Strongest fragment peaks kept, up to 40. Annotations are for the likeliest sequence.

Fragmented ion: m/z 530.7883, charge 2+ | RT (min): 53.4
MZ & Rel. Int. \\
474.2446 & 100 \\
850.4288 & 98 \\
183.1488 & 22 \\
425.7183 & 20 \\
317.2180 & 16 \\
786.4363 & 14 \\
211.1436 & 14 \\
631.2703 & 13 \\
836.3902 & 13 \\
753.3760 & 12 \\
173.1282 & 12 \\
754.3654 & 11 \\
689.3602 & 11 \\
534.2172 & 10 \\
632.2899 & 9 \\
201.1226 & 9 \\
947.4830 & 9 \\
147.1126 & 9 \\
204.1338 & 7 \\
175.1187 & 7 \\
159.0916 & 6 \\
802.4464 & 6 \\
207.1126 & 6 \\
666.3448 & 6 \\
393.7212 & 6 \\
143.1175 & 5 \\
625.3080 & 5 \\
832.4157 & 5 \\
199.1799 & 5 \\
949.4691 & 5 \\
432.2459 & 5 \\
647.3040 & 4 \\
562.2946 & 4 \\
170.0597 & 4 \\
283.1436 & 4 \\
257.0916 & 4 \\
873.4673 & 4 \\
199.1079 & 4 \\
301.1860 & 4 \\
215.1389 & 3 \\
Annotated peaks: 147.1126 [y1], 204.1338 [y2], 317.2180 [y3], 432.2459 [y4], 666.3448 [y6], 753.3760 [y7], 850.4288 [y8], 425.7183 [y8++], 947.4830 [y9], 474.2446 [y9++], 211.1436 [b2], 832.4157 [y8-H2O], 183.1488 [a2], 534.2172 [int(PSYAD)], 631.2703 [int(PPSYAD)], 647.3040 [int(PSYADL)]
Matches: {"IPPSYADLGK": 0.99}
Mass error: +1.9 ppm; Protein match: Non-selective voltage-gated ion channel VDAC2 (VDAC2, P45880); Residues: 14-23; Protein's organism: Homo sapiens; Residues whose order the peaks leave open: Y5-A6

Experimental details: The sample under study is from Homo sapiens. The sample: strain: NB4; material: cells; medium: RPMI-1640; method: label-free nanoLC-MS/MS, Q Exactive, Top10 HCD. Fragmentation type: HCD.